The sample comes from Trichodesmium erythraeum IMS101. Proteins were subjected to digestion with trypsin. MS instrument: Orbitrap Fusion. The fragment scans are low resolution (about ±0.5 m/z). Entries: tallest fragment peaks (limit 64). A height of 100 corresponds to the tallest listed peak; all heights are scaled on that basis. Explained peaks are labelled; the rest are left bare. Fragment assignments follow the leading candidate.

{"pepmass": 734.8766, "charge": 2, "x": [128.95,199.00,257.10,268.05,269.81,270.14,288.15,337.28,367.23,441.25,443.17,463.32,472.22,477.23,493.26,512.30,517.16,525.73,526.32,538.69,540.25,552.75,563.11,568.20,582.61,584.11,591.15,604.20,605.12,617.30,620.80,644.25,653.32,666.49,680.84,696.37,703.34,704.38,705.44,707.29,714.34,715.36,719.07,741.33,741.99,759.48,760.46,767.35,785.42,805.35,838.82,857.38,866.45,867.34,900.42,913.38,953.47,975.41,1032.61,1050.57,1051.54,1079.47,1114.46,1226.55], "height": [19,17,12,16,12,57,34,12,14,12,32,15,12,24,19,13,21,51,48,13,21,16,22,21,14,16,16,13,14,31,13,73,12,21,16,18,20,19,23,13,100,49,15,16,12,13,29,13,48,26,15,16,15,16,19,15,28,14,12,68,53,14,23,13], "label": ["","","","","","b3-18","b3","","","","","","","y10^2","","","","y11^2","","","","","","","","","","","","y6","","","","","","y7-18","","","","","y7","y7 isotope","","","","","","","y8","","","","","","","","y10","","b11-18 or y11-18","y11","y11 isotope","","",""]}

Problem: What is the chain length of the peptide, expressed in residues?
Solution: It has 15 residues.

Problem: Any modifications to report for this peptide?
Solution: No reportable modification.

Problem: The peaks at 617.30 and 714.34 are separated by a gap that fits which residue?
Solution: Observed difference: 97.04. Matching residue: proline (P). Residue mass: 97.05.

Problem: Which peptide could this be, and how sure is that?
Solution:
  TSVMPPAAPPTASNK, 0.99

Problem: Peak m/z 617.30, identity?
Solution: That's y6 at m/z 617.30, in other words the last 6 residues (PTASNK), charge 1+.